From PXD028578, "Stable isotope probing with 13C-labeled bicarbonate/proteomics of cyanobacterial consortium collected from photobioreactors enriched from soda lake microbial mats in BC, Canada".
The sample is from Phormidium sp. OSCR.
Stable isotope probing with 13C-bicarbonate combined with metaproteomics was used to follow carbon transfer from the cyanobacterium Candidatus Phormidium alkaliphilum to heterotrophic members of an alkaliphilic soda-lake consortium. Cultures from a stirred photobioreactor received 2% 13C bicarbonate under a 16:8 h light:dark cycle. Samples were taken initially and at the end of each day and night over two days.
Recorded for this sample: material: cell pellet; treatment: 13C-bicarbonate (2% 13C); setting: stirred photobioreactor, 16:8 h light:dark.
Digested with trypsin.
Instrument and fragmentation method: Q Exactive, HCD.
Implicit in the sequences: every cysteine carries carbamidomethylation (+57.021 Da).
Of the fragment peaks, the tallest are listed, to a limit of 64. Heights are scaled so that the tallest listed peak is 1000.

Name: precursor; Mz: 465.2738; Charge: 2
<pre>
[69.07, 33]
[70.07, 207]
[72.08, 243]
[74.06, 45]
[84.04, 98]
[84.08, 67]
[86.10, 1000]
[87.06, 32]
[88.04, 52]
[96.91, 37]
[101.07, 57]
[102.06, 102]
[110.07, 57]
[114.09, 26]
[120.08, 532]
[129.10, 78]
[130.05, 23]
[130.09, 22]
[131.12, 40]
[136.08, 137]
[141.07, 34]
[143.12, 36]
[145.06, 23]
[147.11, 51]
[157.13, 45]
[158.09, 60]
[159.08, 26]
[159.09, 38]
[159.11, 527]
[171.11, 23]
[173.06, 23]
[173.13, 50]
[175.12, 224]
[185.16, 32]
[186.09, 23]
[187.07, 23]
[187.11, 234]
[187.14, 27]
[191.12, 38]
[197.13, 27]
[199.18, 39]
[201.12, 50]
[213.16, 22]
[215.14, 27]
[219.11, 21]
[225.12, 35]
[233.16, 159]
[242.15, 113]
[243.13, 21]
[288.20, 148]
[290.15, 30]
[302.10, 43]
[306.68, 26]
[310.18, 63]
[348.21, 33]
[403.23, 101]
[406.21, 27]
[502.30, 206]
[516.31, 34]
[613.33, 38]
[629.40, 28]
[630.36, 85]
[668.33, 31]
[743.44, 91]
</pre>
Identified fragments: y1 +R at 175.12; y2 +D at 290.15; y3 +L at 403.23; y4 +V at 502.30; y5 +Q at 630.36; y6 +L at 743.44; b2 +SV at 187.11; y1-NH3 at 158.09; y5-NH3 at 613.33; y5-H2O++ at 306.68; a2 at 159.11; int(VL-CO) at 185.16; int(VL) at 213.16; int(LQ) at 242.15; V immonium at 72.08; Q-NH3 immonium at 84.04; L/I immonium at 86.10; D immonium at 88.04; Q immonium at 101.07
Matches:
1. SVLQVLDR: 99%
Elemental formula: C40H72N12O13
Monoisotopic mass: 928.5342 Da
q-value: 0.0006
Observed mass: 928.533 Da
Stretches of unproven order: S1-V2